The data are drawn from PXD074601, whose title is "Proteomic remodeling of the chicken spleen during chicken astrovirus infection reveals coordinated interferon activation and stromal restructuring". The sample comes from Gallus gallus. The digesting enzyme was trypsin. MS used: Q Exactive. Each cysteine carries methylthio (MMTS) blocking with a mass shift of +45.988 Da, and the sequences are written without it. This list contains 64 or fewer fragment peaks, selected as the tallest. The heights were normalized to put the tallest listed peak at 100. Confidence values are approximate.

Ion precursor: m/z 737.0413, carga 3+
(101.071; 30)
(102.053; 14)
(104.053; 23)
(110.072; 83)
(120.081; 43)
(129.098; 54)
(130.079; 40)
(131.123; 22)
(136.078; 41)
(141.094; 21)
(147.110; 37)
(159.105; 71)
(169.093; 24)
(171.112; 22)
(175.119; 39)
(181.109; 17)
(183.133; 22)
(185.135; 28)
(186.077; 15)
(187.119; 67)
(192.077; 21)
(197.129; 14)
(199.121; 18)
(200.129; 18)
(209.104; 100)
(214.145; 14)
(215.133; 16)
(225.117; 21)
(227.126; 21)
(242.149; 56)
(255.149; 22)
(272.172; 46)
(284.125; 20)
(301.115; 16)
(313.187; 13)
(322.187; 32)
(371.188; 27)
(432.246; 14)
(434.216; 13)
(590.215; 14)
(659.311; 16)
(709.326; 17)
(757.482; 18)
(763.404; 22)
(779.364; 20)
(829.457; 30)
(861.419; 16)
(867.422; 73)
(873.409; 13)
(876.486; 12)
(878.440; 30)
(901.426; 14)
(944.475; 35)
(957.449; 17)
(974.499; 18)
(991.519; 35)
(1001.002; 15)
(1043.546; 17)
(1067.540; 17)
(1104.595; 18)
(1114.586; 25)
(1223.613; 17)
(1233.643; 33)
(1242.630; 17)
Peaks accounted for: Imm-Q (101.07), Imm-H (110.07), Imm-F (120.08), y1 (175.12), a2 (181.11), b2 (209.10), b3 (322.19), y7 (829.46), y8 (944.48), y17++ (1001.00), y9 (1043.55), y10 (1114.59), y11 (1242.63)
First choice: AHIVFDFHQAVDGLQEVQR (fairly high, 90%)
Chemical formula: C99H149N29O29
Bond coverage: 8 of 18
Organism: Gallus gallus
Precursor neutral mass: 2208.102 Da